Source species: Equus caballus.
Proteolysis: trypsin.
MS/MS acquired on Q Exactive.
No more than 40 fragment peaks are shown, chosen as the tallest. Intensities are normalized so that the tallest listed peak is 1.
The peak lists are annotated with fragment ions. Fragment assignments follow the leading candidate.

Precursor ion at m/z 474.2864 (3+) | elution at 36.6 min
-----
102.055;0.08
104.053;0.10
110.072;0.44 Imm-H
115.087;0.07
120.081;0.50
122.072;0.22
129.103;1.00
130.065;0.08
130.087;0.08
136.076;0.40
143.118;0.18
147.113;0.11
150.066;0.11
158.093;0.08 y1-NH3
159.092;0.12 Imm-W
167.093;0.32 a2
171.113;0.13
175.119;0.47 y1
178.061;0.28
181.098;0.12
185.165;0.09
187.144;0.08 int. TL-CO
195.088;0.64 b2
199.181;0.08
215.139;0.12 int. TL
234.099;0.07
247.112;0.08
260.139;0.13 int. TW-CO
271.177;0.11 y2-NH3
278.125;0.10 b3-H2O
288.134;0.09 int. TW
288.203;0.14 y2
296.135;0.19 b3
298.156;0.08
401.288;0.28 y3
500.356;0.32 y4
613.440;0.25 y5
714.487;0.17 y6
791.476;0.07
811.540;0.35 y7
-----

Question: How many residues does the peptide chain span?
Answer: Residue count: 12.

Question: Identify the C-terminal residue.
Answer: That is arginine (R).

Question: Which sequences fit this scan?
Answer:
1) GHTWKPTLVILR, probability 0.99

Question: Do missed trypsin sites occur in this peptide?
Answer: The peptide contains none.

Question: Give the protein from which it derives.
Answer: Actin related protein 2/3 complex subunit 1B (ARPC1B, A0A5F5PRS7), residues 83 to 94.

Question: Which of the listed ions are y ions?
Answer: y1, y2, y3, y4, y5, y6 and y7.

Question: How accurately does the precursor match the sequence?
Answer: The m/z calculates to 474.2856, so the error is +1.6 ppm.